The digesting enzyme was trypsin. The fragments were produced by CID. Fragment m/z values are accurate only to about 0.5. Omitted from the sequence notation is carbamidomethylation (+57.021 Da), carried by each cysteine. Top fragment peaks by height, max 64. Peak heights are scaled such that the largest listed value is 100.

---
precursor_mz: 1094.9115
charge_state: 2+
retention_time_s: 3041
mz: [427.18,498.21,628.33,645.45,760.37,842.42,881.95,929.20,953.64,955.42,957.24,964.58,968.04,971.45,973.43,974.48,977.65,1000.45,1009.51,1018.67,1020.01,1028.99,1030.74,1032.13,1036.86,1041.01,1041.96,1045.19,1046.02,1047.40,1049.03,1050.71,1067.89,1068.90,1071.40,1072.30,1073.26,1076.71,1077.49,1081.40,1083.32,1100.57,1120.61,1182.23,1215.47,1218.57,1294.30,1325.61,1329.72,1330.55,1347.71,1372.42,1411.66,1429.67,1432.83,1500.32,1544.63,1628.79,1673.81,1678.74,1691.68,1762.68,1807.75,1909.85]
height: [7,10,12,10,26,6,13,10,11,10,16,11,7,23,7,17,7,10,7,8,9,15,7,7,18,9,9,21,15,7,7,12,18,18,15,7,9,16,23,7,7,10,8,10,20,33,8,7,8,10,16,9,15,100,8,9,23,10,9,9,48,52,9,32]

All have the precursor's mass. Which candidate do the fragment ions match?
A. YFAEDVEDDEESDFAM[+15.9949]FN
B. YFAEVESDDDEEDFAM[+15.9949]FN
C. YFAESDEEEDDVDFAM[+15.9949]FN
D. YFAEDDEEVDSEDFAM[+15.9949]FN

Choose C, YFAESDEEEDDVDFAM[+15.9949]FN.

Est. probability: 99%
Interpreted peaks:
- 427.18: y3
- 498.21: y4
- 628.33: y5-NH3
- 645.45: y5
- 760.37: y6
- 971.45: b8
- 974.48: y8
- 1071.40: y9-H2O
- 1072.30: y9-H2O iso1
- 1100.57: b9
- 1215.47: b10
- 1218.57: y10
- 1330.55: b11
- 1347.71: y11
- 1411.66: b12-H2O
- 1429.67: b12
- 1544.63: b13
- 1678.74: y14
- 1691.68: b14
- 1762.68: b15
- 1807.75: y15
- 1909.85: b16